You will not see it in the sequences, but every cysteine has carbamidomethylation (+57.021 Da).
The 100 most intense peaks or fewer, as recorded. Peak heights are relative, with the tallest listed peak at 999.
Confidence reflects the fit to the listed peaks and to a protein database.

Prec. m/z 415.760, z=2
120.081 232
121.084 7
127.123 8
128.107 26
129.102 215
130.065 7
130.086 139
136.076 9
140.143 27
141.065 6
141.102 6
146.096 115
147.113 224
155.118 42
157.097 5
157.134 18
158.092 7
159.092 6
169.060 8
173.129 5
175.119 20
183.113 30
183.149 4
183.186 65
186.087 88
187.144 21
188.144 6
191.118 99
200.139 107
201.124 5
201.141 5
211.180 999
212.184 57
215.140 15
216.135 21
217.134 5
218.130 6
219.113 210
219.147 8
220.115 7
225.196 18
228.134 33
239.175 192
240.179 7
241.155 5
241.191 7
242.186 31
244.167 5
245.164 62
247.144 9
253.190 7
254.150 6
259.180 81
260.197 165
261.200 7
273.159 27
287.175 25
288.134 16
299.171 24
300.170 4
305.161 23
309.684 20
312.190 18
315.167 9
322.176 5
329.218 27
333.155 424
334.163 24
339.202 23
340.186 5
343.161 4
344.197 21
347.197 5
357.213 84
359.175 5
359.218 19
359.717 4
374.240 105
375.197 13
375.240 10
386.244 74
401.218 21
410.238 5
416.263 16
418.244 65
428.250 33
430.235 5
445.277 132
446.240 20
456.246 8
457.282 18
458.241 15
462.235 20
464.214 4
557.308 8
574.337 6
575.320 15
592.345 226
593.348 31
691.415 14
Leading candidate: (+26.02)-LVFANLK
Confidence in the match: highly likely
Modified residues: an acetaldehyde adduct on the N-terminus
Theoretical neutral mass: 829.5062 Da
Share of listed intensity explained: 78%
Protein match: Peptidase, M20/M25/M40 family (TDE_0450, Q73QJ3)
Protein positions: 298-304
Taxon: Treponema denticola
Precursor neutral mass: 829.505 Da
Residues the ladder does not order: none
Peak annotations: 120.081: Imm-F, 121.084: Imm-F iso1, 129.102: y1-H2O, 130.086: y1-NH3, 147.113: y1, 158.092: internal-AN-CO, 186.087: internal-AN, 191.118: internal-FA-CO, 200.139: internal-NL-CO, 201.141: internal-NL-CO iso1, 211.180: a2, 212.184: a2 iso1, 219.113: internal-FA, 219.147: internal-VF-CO, 220.115: internal-FA iso1, 228.134: internal-NL, 239.175: b2, 240.179: b2 iso1, 242.186: y2-H2O, 247.144: internal-VF, 260.197: y2, 261.200: y2 iso1, 299.171: internal-ANL, 333.155: internal-FAN, 357.213: y3-NH3, 374.240: y3, 375.240: y3 iso1, 386.244: b3, 428.250: y4-NH3, 445.277: y4, 446.240: internal-FANL, 457.282: b4, 575.320: y5-NH3, 592.345: y5, 593.348: y5 iso1, 691.415: y6

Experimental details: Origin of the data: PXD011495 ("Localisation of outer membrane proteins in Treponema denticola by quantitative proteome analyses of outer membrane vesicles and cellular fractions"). Origin (species): Treponema denticola ATCC 35405. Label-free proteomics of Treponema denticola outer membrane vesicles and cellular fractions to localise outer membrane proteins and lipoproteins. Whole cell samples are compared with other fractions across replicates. Conditions of this sample: strain: ATCC 35405. The peptides result from digestion with trypsin. The mass spectrometer used for acquisition was Q Exactive.